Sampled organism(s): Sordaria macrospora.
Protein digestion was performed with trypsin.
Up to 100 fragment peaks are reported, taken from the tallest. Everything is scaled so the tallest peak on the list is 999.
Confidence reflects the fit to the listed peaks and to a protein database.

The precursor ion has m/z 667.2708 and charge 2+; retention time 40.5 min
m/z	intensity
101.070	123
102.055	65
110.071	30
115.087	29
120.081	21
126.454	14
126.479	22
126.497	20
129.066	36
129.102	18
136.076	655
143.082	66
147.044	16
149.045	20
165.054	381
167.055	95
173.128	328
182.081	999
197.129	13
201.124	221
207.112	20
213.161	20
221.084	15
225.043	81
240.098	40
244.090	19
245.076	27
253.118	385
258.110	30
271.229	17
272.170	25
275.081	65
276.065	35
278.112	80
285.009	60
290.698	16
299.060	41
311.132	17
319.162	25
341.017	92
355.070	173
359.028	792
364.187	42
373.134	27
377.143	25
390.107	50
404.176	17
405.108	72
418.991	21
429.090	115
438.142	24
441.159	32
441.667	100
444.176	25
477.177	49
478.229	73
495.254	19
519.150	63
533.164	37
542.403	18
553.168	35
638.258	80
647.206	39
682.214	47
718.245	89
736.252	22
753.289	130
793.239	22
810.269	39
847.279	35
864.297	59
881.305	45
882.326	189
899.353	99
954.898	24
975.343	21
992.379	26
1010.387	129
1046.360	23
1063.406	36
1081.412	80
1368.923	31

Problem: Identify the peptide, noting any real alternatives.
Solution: SLYNC[Carbamidomethyl]DEQAAY 99%

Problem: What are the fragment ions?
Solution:
- 101.07: imm. Q
- 102.06: imm. E
- 115.09: AA-CO internal
- 136.08: imm. Y
- 143.08: AA internal
- 173.13: a2
- 182.08: y1
- 201.12: b2
- 240.10: EQ-H2O internal
- 245.08: DE internal
- 253.12: y2
- 258.11: EQ internal
- 275.08: NC[Carbamidomethyl] internal
- 276.07: C[Carbamidomethyl]D internal
- 278.11: YN internal
- 364.19: b3
- 373.13: DEQ internal
- 390.11: NC[Carbamidomethyl]D internal
- 405.11: C[Carbamidomethyl]DE internal
- 438.14: YNC[Carbamidomethyl] internal
- 478.23: b4
- 519.15: NC[Carbamidomethyl]DE internal
- 533.16: C[Carbamidomethyl]DEQ internal
- 553.17: YNC[Carbamidomethyl]D internal
- 638.26: b5
- 736.25: b6-NH3
- 753.29: b6
- 882.33: b7
- 992.38: b8-H2O
- 1010.39: b8
- 1063.41: b9-H2O
- 1081.41: b9

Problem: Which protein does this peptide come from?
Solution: Alpha-1,4 glucan phosphorylase (SMACR_09126, A0A8S8ZGG3), residues 95 to 105.